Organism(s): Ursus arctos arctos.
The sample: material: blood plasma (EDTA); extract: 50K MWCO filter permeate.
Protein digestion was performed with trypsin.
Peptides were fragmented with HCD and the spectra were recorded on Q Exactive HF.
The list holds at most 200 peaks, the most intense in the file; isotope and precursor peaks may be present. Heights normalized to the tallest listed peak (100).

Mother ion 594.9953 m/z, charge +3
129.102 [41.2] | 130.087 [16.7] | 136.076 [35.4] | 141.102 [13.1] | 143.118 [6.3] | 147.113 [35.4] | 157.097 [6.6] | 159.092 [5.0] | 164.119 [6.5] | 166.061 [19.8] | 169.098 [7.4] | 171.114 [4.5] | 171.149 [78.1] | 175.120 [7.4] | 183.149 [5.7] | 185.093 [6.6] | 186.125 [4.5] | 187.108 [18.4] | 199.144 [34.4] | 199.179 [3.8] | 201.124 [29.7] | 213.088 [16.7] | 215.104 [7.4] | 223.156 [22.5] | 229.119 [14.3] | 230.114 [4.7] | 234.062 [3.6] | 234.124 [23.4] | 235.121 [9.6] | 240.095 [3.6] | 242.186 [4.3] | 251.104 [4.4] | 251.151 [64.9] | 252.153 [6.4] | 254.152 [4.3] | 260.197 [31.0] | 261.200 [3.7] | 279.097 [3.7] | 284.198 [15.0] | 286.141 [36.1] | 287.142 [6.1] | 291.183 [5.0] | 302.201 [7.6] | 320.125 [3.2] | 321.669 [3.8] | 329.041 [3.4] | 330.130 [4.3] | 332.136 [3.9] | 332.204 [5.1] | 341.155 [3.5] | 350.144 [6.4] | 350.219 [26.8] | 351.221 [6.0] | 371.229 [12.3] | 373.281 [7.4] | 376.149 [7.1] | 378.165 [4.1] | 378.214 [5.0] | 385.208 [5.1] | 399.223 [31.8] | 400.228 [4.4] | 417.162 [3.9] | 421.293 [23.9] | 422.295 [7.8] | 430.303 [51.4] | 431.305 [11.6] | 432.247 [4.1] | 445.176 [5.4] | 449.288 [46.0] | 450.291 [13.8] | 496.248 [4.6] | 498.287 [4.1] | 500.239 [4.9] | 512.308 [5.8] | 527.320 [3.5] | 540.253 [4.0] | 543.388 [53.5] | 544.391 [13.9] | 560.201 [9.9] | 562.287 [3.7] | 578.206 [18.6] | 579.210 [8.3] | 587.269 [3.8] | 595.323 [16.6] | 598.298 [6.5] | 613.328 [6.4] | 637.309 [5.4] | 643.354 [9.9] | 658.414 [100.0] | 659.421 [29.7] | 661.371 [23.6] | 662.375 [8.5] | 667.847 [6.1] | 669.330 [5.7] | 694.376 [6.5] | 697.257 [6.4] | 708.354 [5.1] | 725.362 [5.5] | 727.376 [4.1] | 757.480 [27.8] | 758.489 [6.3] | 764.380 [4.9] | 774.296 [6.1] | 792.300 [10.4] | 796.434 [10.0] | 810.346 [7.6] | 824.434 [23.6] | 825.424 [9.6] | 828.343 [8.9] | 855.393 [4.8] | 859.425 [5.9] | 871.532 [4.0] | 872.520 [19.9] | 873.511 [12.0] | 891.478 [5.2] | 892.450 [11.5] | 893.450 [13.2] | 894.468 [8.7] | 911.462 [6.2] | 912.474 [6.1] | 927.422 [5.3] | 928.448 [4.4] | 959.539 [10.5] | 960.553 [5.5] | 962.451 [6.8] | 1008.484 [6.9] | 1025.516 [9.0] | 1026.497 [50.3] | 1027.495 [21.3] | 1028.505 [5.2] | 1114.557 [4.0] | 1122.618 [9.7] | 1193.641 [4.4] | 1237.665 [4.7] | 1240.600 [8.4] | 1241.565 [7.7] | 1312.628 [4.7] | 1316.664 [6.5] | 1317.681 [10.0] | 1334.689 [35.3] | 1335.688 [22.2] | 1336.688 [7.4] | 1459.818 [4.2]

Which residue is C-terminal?
The residue is lysine (K).

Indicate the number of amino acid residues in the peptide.
It contains 16 residues.

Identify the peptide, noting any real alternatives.
VVLHPDYSN(deam)VDIGLIK
Confidence: 99%
Not ruled out: none in contention

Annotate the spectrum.
147.113: y1 +K; 260.197: y2 +I; 373.281: y3 +L; 430.303: y4 +G; 543.388: y5 +I; 658.414: y6 +D; 757.480: y7 +V; 872.520: y8 +N(deam); 959.539: y9 +S; 1122.618: y10 +Y; 1334.689: y12 +PD; 667.847: y12++; 199.144: b2 +VV; 449.288: b4 +LH; 661.371: b6 +PD; 824.434: b7 +Y; 911.462: b8 +S; 1026.497: b9 +N(deam); 1240.600: b11 +VD; 129.102: y1-H2O; 130.087: y1-NH3; 242.186: y2-H2O; 1316.664: y12-H2O; 727.376: y13-H2O++; 643.354: b6-H2O; 893.450: b8-H2O; 1008.484: b9-H2O; 171.149: a2; 421.293: a4; 796.434: a7; 143.118: int IG-CO; 171.114: int IG; 185.093: int PD-CO; 187.108: int N(deam)V-CO; 201.124: int DI-CO; 213.088: int PD; 215.104: int N(deam)V; 223.156: int LH-CO; 229.119: int DI; 235.121: int HP; 251.104: int YS; 251.151: int LH; 279.097: int DY; 284.198: int IGL; 286.141: int DIG; 330.130: int N(deam)VD; 350.144: int HPD; 350.219: int VLH; 376.149: int PDY; 385.208: int VDIG; 399.223: int DIGL; 417.162: int SN(deam)VD; 578.206: int PDYSN(deam); 136.076: Y immonium; 252.153: int LH isotope; 261.200: y2 isotope; 287.142: int DIG isotope; 351.221: int VLH isotope; 400.228: int DIGL isotope; 422.295: a4 isotope; 431.305: y4 isotope; 450.291: b4 isotope; 544.391: y5 isotope; 579.210: int PDYSN(deam) isotope; 659.421: y6 isotope; 662.375: b6 isotope; 758.489: y7 isotope; 1027.495: b9 isotope; 1028.505: b9 2nd isotope; 1335.688: y12 isotope; 1336.688: y12 2nd isotope

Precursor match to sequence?
That is an error of +4.3 ppm, since the calculated m/z is 594.9927.

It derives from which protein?
Haptoglobin (A0A452S2W8, Ursus americanus), residues 176 to 191 (not unique: other genes encoding it, 1).

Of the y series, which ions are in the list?
y1, y2, y3, y4, y5, y6, y7, y8, y9, y10 and y12.